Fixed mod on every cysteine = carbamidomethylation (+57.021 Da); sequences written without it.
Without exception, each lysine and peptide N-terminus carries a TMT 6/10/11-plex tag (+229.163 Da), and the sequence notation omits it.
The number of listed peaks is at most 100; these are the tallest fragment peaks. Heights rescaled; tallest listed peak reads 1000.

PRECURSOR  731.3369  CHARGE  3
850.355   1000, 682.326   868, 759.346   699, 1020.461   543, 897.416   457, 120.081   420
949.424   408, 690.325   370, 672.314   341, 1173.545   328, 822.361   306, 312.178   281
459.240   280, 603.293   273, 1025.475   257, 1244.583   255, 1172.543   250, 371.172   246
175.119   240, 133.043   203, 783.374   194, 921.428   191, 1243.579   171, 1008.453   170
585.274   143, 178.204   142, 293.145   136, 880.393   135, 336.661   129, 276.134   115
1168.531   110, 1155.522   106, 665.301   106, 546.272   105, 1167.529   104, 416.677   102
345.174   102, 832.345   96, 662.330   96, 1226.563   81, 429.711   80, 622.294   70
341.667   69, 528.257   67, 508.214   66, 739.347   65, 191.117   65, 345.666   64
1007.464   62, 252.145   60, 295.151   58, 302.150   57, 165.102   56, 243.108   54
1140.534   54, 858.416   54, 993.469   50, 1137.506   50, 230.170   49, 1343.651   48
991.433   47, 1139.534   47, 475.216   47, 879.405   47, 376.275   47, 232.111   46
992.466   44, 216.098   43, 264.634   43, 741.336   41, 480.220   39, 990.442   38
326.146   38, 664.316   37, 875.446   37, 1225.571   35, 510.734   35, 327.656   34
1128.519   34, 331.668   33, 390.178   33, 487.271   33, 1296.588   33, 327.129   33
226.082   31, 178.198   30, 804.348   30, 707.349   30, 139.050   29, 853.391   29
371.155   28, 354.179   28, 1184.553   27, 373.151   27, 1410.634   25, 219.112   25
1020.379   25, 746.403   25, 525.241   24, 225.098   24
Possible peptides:
1) GGDSGSCVAFQNTPGSEHR [almost certain]
Elemental formula: C86[13C]4H139N28[15N]O33S; Monoisotopic mass: 2190.9915 Da; Matched intensity: 76%; Bond coverage: 15 of 18; Source protein: Lamina-associated polypeptide 2, isoforms alpha/zeta (Tmpo, Q61033)
Ion assignments: 120.081 (F immonium), 133.043 (C(cam) immonium), 175.119 (y(1)), 191.117 (int. AF-CO), 216.098 (int. NT), 219.112 (int. AF), 230.170 (whole tag), 243.108 (int. QN), 276.134 (int. FQ), 295.151 (y(2)-NH3), 312.178 (y(2)), 341.667 (y(6)++), 371.155 (int. PGSE), 390.178 (int. FQN), 459.240 (b(3)), 508.214 (int. PGSEH), 528.257 (y(4)), 546.272 (b(4)), 585.274 (y(5)), 603.293 (b(5)), 622.294 (y(11)++), 662.330 (a(6)), 664.316 (y(6)-H2O), 665.301 (y(6)-NH3), 672.314 (b(6)-H2O), 682.326 (y(6)), 690.325 (b(6)), 783.374 (y(7)), 822.361 (a(7)), 832.345 (b(7)-H2O), 850.355 (b(7)), 879.405 (y(8)-H2O), 880.393 (y(8)-NH3), 897.416 (y(8)), 921.428 (a(8)), 949.424 (b(8)), 992.466 (a(9)), 993.469 (a(9) isotope), 1007.464 (y(9)-H2O), 1008.453 (y(9)-NH3), 1020.461 (b(9)), 1025.475 (y(9)), 1139.534 (a(10)), 1140.534 (a(10) isotope), 1155.522 (y(10)-NH3), 1167.529 (b(10)), 1168.531 (b(10) isotope), 1172.543 (y(10)), 1173.545 (y(10) isotope), 1225.571 (y(11)-H2O), 1226.563 (y(11)-NH3), 1243.579 (y(11)), 1244.583 (y(11) isotope)

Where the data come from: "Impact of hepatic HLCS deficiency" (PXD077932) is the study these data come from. The material is from Mus musculus. Digest: trypsin. Fragmentation: HCD; instrument: Orbitrap Fusion Lumos.